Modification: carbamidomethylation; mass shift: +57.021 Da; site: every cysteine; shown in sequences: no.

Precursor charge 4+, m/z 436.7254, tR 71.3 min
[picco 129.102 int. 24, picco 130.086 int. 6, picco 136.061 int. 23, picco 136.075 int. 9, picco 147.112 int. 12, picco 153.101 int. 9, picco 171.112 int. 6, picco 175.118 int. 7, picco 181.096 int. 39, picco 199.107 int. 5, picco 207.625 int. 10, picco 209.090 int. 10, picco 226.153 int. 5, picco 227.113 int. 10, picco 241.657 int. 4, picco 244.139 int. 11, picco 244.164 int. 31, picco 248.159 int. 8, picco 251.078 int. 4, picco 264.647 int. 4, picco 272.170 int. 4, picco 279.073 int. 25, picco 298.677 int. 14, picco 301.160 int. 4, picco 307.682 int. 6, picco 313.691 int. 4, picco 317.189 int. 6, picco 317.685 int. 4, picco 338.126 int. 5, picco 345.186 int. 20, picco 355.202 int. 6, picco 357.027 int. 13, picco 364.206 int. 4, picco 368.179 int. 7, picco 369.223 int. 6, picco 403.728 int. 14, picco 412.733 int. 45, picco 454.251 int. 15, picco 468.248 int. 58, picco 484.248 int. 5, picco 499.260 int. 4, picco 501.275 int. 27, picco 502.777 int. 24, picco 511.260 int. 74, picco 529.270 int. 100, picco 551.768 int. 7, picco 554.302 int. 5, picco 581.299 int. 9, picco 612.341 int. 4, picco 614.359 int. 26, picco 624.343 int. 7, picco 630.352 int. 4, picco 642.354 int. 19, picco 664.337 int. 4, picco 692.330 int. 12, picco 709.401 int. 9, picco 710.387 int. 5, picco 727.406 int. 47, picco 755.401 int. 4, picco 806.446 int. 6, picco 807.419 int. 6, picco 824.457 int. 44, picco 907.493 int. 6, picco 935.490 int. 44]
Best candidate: SRTPSLPT[Phospho]PPTREPK
How sure: confident, 99%
Mods: phosphorylation on T8
Formula: C72H123N22O26P
Intensity explained: 71%
Precursor neutral mass: 1742.872 Da
Stretches of unproven order: S1-R2, P4-S5, P7-T8, T11-E13
Peaks accounted for: 129.102 -> y1-H2O | 130.086 -> y1-NH3 | 147.112 -> y1 | 171.112 -> int TP-CO | 181.096 -> int TP-H2O | 199.107 -> int TP | 226.153 -> y2-H2O | 227.113 -> b2-NH3 | 244.139 -> b2 | 244.164 -> y2 | 251.078 -> int PT[Phospho]-CO | 279.073 -> int PT[Phospho] | 317.189 -> a3 | 345.186 -> b3 | 364.206 -> y6++ | 368.179 -> y9+++ | 403.728 -> y7-H2O++ | 412.733 -> y7++ | 454.251 -> y8-H3PO4++ | 484.248 -> int PTRE | 501.275 -> a5 | 502.777 -> y9-H3PO4++ | 511.260 -> b5-H2O | 529.270 -> b5 | 551.768 -> y9++ | 581.299 -> int PPTRE | 612.341 -> y5-H2O | 614.359 -> a6 | 624.343 -> b6-H2O | 630.352 -> y5 | 642.354 -> b6 | 709.401 -> y6-H2O | 727.406 -> y6 | 806.446 -> y7-H2O | 824.457 -> y7 | 907.493 -> y8-H3PO4

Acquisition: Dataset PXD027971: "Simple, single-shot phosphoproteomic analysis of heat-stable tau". The study's record names Macaca mulatta and Rattus norvegicus. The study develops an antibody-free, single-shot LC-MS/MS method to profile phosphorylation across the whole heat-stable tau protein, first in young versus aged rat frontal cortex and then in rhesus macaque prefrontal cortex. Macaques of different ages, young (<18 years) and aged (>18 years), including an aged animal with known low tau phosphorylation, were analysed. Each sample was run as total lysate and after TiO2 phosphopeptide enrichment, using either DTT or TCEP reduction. The proteins were cleaved with trypsin. MS instrument: Q Exactive.